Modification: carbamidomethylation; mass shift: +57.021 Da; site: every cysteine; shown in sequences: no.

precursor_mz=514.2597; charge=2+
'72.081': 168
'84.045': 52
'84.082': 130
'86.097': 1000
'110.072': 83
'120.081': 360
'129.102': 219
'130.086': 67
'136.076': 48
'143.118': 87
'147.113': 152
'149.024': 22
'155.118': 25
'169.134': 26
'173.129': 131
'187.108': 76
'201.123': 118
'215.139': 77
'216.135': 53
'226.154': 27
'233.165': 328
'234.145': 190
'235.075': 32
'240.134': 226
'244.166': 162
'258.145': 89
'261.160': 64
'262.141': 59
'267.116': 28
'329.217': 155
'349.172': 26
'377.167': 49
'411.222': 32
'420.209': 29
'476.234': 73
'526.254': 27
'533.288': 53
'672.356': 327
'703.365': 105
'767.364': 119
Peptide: LFSM(ox)IADSK
Match confidence: 0.99
Chemical formula: C45H74N10O15S
Precursor mass error: -0.7 ppm
Explained intensity: 59%
Bond coverage: 6 of 8
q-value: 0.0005
Species: Helicobacter pylori
Precursor neutral mass: 1026.505 Da
Order not fixed by the main ion series: L1-F2, S3-M4
Annotation:
'72.081': 168 ?
'84.045': 52 ?
'84.082': 130 imm K-NH3
'86.097': 1000 imm L/I
'110.072': 83 ?
'120.081': 360 imm F
'129.102': 219 y1-H2O
'130.086': 67 y1-NH3
'136.076': 48 ?
'143.118': 87 ?
'147.113': 152 y1
'149.024': 22 ?
'155.118': 25 ?
'169.134': 26 ?
'173.129': 131 ?
'187.108': 76 ?
'201.123': 118 ?
'215.139': 77 ?
'216.135': 53 y2-H2O
'226.154': 27 ?
'233.165': 328 a2
'234.145': 190 y2
'235.075': 32 internal SM(ox)
'240.134': 226 ?
'244.166': 162 ?
'258.145': 89 y5-H2O++
'261.160': 64 b2
'262.141': 59 ?
'267.116': 28 ?
'329.217': 155 ?
'349.172': 26 y3
'377.167': 49 ?
'411.222': 32 ?
'420.209': 29 y4
'476.234': 73 ?
'526.254': 27 ?
'533.288': 53 y5
'672.356': 327 ?
'703.365': 105 y7-CH4SO
'767.364': 119 y7

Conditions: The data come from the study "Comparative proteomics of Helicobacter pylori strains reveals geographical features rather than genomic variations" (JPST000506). Recorded for this sample: organism: Helicobacter pylori. The proteins were cleaved with trypsin.